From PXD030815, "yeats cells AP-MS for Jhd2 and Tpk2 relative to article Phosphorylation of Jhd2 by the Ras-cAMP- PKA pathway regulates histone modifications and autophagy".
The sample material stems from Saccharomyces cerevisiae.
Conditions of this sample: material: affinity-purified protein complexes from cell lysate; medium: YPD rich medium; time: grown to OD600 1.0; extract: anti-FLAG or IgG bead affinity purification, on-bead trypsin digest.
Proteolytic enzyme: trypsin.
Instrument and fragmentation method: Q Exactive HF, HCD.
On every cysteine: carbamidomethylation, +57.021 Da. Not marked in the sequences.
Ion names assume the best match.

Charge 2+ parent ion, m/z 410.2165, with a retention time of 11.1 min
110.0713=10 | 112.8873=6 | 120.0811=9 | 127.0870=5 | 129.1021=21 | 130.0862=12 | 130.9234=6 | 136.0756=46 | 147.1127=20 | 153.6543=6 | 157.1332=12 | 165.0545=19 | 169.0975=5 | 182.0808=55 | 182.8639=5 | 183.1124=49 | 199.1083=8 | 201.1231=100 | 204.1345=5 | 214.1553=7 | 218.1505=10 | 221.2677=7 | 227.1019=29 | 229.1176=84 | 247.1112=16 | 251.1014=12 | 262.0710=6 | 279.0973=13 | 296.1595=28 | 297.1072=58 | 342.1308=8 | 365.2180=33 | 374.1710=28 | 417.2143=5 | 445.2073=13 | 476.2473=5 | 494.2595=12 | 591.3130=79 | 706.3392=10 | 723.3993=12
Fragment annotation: {"y1": 147.1127, "y2": 218.1505, "y3": 365.2180, "y4": 494.2595, "y5": 591.3130, "y5^2": 296.1595, "y6": 706.3392, "b2": 229.1176, "y1-H2O": 129.1021, "y1-NH3": 130.0862, "y4-H2O": 476.2473, "a2": 201.1231, "PE-CO internal": 199.1083, "PE internal": 227.1019, "DPE internal": 342.1308, "PEF internal": 374.1710, "PEFA internal": 445.2073, "imm. F": 120.0811}
Leading candidate: IDPEFAK
Certainty: 99%
Modifications: none
Chemical formula: C38H58N8O12
Calculated monoisotopic mass: 818.4174 Da
Precursor error: +1.3 ppm
Share of listed intensity explained: 58%
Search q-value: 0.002
Residues the ladder does not order: none